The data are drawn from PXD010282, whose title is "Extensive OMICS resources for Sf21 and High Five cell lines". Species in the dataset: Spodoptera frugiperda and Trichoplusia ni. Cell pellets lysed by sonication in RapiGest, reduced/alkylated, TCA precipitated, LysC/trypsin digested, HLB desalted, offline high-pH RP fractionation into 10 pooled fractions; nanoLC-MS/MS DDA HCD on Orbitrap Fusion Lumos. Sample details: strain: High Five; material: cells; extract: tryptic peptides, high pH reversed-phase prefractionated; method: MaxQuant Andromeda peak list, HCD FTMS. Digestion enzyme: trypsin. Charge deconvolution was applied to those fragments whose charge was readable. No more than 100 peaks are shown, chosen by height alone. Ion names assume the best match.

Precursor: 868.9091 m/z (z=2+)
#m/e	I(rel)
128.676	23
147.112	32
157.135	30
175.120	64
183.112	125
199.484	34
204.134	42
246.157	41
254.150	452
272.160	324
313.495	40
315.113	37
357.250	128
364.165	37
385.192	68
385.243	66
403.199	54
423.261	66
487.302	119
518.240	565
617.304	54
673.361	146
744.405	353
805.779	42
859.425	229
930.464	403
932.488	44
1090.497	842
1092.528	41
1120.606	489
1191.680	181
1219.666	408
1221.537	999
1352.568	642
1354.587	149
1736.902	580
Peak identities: y1 = 175.120; y2 = 246.157; y4 = 487.302; y6 = 673.361; y7 = 744.405; y8 = 859.425; y9 = 930.464; y10 = 1090.497; y11 = 1221.537; y12 = 1352.568; b3 = 272.160; b4 = 385.243; b2-H2O = 183.112; b3-H2O = 254.150; a4 = 357.250; internal-SALM = 403.199
Peptide matches:
#1 LSALMMC[Carbamidomethyl]ADAGELQAR (0.99)
Modified residues: carbamidomethylation on C7
Chemical formula: C70H121N21O24S3
Calculated mass: 1735.8055 Da
Mass error: -1.1 ppm
Intensity explained: 63%
Bond coverage: 11 of 15
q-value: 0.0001
From protein: WD repeat-containing protein 26 (LOC113497806, A0A7E5VZ16)
Location: 155-170
Protein's organism: Trichoplusia ni
Order taken from the database: L1-A3, G11-E12, L13-Q14